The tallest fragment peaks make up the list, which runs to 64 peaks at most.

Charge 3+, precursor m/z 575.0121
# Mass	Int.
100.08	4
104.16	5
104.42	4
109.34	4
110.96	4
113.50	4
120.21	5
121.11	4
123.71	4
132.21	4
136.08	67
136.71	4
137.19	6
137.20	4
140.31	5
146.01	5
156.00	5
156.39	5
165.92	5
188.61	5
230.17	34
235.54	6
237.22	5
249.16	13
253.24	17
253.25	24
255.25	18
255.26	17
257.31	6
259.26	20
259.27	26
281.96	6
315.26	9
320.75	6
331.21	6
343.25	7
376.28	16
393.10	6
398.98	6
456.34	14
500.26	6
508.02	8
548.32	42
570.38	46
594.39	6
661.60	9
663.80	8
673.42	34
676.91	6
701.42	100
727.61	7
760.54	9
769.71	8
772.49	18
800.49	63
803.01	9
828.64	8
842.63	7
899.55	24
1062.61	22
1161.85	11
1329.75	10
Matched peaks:
m/z 376.28: y1
m/z 548.32: y3
m/z 343.25: b1
m/z 456.34: b2
m/z 570.38: b4
m/z 701.42: b5
m/z 800.49: b6
m/z 899.55: b7
m/z 1062.61: b8
m/z 1329.75: b11-H2O
m/z 315.26: a1
m/z 673.42: a5
m/z 772.49: a6
m/z 136.08: Imm-Y
m/z 230.17: cleaved tag
Proposed sequence: [TMT6plex]-LIGGMVVYIGDK[TMT6plex]
Assignment confidence: 0.99
Other possibilities: n/a
Formula: C74[13C]8H137N15[15N]2O20S | Error: -0.6 ppm | Share of listed intensity explained: 58% | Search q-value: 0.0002 | Organism: Mytilus galloprovincialis | Neutral mass: 1722.014 Da

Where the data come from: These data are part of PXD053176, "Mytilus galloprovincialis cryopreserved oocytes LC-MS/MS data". Species of origin: Mytilus galloprovincialis. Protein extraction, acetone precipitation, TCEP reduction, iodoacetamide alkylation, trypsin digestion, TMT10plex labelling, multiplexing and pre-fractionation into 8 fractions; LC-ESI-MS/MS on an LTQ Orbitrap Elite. Conditions of this sample: material: oocytes; multiplexed conditions: seawater control, DMSO 1.5 M, ethylene glycol 1.5 M, each cryoprotectant with flash freezing or monitored slow freezing; fraction: 7. The peptides result from digestion with trypsin. Instrument: LTQ Orbitrap Elite.